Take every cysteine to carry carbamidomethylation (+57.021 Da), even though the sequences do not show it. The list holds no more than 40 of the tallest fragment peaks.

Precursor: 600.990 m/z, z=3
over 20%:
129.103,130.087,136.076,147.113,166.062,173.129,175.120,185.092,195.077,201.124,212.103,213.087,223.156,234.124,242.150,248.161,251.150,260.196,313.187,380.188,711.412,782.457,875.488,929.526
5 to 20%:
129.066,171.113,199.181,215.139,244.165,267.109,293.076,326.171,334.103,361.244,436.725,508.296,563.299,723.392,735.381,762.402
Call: LHEQVQHFAGGLSHLK [almost certain]
Monoisotopic mass: 1799.9431 Da
Bonds covered: 8 of 15
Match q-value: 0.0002
Taxon: Caenorhabditis elegans
Ion assignments: 129.103 [y1-18], 130.087 [y1-17], 147.113 [y1], 223.156 [a2], 251.150 [b2], 260.196 [y2], 380.188 [b3], 436.725 [b7^2+], 711.412 [y7], 735.381 [b6], 782.457 [y8], 929.526 [y9]

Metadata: Organisms in this study: Caenorhabditis elegans and Homo sapiens. Digestion protease: trypsin. For these measurements the instrument was Q Exactive HF and fragmentation was done by HCD.